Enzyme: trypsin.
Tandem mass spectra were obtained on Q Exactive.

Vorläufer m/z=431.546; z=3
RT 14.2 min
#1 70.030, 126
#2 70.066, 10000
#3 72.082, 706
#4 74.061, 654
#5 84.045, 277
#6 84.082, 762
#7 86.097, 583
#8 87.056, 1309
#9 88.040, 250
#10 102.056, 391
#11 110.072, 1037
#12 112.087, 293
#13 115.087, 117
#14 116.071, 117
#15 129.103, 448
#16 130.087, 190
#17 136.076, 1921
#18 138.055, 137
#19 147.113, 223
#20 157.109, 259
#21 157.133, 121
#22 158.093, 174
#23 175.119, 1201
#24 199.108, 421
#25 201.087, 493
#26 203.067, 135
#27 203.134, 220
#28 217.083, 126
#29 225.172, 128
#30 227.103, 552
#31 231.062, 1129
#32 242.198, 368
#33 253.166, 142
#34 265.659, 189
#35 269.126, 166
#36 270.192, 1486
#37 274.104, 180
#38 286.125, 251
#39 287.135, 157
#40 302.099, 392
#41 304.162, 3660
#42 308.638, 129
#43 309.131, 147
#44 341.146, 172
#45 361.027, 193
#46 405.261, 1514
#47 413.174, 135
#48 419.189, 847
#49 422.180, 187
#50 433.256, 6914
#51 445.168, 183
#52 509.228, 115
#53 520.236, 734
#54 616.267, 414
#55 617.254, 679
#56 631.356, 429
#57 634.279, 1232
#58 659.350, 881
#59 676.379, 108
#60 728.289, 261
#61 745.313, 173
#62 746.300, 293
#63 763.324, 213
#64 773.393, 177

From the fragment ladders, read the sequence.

The precursor m/z of 431.546 at charge 3+ translates to a neutral mass of 1291.616 Da.

y ladder as read from the C-terminus, with water plus a proton (19.018) as the base:
y1 175.119: +156.101 = R
y2 304.162: +129.043 = E
y3 419.189: +115.027 = D
y4 520.236: +101.047 = T
y5 634.279: +114.043 = N
y6 763.324: +129.045 = E
From the final y ion to the whole peptide (MH+): 529.30 = a gap, left open

b ladder from the N-terminus, baseline proton = 1.007:
b2 270.192: +269.185 = a gap that could be L/I + R
b3 433.256: +163.064 = Y
b5 659.350: +226.094 = a gap that could be E + P
b6 773.393: +114.043 = N

The complement of y 763.324 lies 97.05 from b 433.256: P

Putting the steps together: <269.185>YPENTDER. This is not a full sequence.

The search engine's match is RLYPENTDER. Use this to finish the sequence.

The gap of 269.185 is RL, calculated 269.185.
The whole peptide comes to 1291.616 Da, against 1291.616 measured.

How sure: firm
Interpreted peaks:
- 70.066: imm(P)
- 74.061: imm(T)
- 84.045: imm(E-H2O)
- 86.097: imm(L/I)
- 87.056: imm(N)
- 88.040: imm(D)
- 102.056: imm(E)
- 112.087: imm(R-NH3)
- 136.076: imm(Y)
- 157.109: y1-H2O
- 158.093: y1-NH3
- 175.119: y1
- 199.108: PE-CO internal
- 217.083: TD internal
- 227.103: PE internal
- 242.198: a2
- 253.166: b2-NH3
- 265.659: b4^2+
- 270.192: b2
- 287.135: y2-NH3
- 304.162: y2
- 308.638: y5-H2O^2+
- 309.131: y5-NH3^2+
- 341.146: PEN internal
- 405.261: a3
- 419.189: y3
- 422.180: y7-NH3^2+
- 433.256: b3
- 520.236: y4
- 616.267: y5-H2O
- 617.254: y5-NH3
- 631.356: a5
- 634.279: y5
- 659.350: b5
- 745.313: y6-H2O
- 746.300: y6-NH3
- 763.324: y6
- 773.393: b6